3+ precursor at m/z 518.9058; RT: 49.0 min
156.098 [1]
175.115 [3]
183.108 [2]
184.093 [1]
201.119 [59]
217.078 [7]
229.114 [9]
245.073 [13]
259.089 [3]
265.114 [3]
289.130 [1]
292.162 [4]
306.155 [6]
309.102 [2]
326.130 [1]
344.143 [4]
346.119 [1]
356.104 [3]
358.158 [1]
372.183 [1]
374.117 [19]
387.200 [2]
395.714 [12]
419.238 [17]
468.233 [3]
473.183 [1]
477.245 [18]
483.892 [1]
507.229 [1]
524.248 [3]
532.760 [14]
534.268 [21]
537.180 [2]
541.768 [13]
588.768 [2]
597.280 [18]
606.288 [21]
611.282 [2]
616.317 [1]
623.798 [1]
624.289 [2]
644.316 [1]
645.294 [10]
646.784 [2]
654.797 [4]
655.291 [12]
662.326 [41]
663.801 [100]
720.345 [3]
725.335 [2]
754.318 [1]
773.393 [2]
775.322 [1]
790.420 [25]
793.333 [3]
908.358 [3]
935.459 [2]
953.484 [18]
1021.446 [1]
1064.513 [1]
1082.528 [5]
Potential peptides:
- DLDEEYKQDLMR (confidence 0.99)
Precursor mass error: -4.9 ppm
Explained intensity: 77%
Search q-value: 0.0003
Taxon: Pseudomonas phage
Measured neutral mass: 1553.696 Da
Order not shown by the fragments: M11-R12
Annotation:
156.098 [1] <none>
175.115 [3] <none>
183.108 [2] <none>
184.093 [1] <none>
201.119 [59] <none>
217.078 [7] <none>
229.114 [9] <b2>
245.073 [13] <none>
259.089 [3] <internal-EE>
265.114 [3] <none>
289.130 [1] <y2-NH3>
292.162 [4] <internal-YK>
306.155 [6] <y2>
309.102 [2] <none>
326.130 [1] <b3-H2O>
344.143 [4] <b3>
346.119 [1] <none>
356.104 [3] <none>
358.158 [1] <internal-LDE>
372.183 [1] <internal-KQD>
374.117 [19] <internal-DEE>
387.200 [2] <y6-NH3^2>
395.714 [12] <y6^2>
419.238 [17] <y3>
468.233 [3] <y7-H2O^2>
473.183 [1] <b4>
477.245 [18] <y7^2>
483.892 [1] <none>
507.229 [1] <none>
524.248 [3] <none>
532.760 [14] <y8-H2O^2>
534.268 [21] <y4>
537.180 [2] <internal-DEEY>
541.768 [13] <y8^2>
588.768 [2] <none>
597.280 [18] <y9-H2O^2>
606.288 [21] <y9^2>
611.282 [2] <none>
616.317 [1] <none>
623.798 [1] <none>
624.289 [2] <none>
644.316 [1] <y5-H2O>
645.294 [10] <y5-NH3>
646.784 [2] <none>
654.797 [4] <y10-H2O^2>
655.291 [12] <y10-NH3^2>
662.326 [41] <y5>
663.801 [100] <y10^2>
720.345 [3] <y11^2>
725.335 [2] <none>
754.318 [1] <none>
773.393 [2] <y6-NH3>
775.322 [1] <none>
790.420 [25] <y6>
793.333 [3] <none>
908.358 [3] <none>
935.459 [2] <none>
953.484 [18] <y7>
1021.446 [1] <b8>
1064.513 [1] <y8-H2O>
1082.528 [5] <y8>

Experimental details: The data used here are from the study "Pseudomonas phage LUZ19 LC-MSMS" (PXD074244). The biological material was derived from Pseudomonas phage LUZ19. For digestion, trypsin was used. Data were collected on impact II.